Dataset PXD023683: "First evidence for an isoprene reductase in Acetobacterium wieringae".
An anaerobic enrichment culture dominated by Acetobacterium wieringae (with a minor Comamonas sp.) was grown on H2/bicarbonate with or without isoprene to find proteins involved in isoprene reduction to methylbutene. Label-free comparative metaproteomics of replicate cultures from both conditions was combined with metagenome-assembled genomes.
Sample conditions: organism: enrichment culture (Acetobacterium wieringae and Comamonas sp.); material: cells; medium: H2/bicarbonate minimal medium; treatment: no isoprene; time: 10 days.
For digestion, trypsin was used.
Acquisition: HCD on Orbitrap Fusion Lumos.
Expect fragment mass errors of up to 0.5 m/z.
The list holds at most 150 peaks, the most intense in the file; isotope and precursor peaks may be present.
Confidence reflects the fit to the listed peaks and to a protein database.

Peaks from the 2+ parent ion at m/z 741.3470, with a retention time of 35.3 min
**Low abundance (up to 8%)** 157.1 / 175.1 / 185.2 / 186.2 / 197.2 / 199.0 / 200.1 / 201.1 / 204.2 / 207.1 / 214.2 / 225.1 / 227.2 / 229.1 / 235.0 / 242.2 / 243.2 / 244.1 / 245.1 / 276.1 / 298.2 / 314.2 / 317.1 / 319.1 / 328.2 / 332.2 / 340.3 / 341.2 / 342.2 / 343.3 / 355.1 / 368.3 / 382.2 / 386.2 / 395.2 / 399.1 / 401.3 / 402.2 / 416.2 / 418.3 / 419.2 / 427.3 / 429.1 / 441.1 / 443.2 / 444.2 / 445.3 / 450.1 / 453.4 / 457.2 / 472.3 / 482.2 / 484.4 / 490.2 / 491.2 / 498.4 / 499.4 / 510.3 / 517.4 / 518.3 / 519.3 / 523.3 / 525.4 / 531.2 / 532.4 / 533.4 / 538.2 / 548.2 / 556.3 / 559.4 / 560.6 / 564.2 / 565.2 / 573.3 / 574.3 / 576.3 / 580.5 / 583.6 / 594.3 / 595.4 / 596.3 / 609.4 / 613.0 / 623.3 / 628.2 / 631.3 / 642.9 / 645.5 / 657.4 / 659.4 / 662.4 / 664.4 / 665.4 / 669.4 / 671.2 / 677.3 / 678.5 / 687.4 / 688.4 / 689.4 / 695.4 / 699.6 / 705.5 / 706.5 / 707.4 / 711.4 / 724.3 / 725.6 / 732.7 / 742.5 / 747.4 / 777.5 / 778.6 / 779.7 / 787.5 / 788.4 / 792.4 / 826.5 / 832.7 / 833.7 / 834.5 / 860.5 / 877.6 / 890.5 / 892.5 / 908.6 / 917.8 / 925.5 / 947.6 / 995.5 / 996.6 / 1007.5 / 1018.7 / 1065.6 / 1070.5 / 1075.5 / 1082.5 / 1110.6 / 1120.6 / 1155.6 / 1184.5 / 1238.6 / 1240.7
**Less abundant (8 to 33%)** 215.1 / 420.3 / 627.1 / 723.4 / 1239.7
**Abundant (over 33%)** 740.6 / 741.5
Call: EIDESMLMITN[Deamidated]GK
Estimated confidence: near certain, 98%
Modified residues: deamidation on N11 | Backbone bonds with an ion: 8 of 12 | Residues the ladder does not order: E1-I2, D3-E4, T10-N11, G12-K13
Peak assignments: 204.2 y2, 215.1 a2, 243.2 b2, 340.3 b3-H2O, 420.3 y4, 498.4 y9^2, 533.4 y5, 556.3 b5-H2O, 574.3 b5, 664.4 y6, 705.5 b6, 732.7 precursor-H2O^2, 777.5 y7, 778.6 y7 M+1, 908.6 y8, 995.5 y9, 996.6 y9 M+1, 1239.7 y11, 1240.7 y11 M+1